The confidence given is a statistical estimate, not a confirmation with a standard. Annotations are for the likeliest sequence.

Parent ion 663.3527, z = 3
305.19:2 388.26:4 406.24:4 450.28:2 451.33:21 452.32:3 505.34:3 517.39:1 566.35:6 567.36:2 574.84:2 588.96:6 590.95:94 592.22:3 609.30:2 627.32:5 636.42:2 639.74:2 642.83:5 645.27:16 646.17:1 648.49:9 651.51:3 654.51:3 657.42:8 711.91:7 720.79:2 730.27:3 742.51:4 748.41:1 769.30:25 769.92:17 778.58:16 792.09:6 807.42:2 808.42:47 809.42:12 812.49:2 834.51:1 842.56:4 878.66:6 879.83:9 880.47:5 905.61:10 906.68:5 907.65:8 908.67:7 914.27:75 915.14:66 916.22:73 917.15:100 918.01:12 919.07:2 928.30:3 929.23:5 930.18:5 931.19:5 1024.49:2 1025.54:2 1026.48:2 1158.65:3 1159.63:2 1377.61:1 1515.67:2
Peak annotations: y1 = 451.33; y4 = 834.51; y7^2+ = 590.95; y8^2+ = 648.49; y10^2+ = 742.51; y11^2+ = 792.09; b1 = 406.24; b2 = 505.34; b3 = 636.42; b5 = 808.42; b7 = 1026.48; b9^2+ = 651.51; b11^2+ = 769.30; parent-H2O^3+ = 657.42; y1 isotope = 452.32; b5 isotope = 809.42
Peptide matches:
- [TMTpro]-TVMGDFAQFVDK[TMTpro] with a sodium ion in place of a proton (+21.982 Da) (unlocalised)	very likely, 90%
Protein match: Albumin (Alb, P02770); Measured neutral mass: 1987.036 Da

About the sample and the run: Origin (species): Rattus norvegicus. Tissue lysed, trypsin digested, TMTpro 16-plex labelled and pooled; high pH reversed-phase fractionation (20 fractions) or TiO2/FeNTA phosphopeptide enrichment; nano-LC Orbitrap Fusion Lumos, SPS-MS3. Conditions of this sample: strain: Sprague Dawley; material: supraoptic nucleus (neuronal cell bodies); group: treatments mixed within TMT plex: control and 48 h water deprivation; fraction: 12. Digestion was done with trypsin. How were the spectra acquired? On Orbitrap Fusion Lumos, using CID. Fragments were measured at unit resolution, so match them within 0.5 m/z.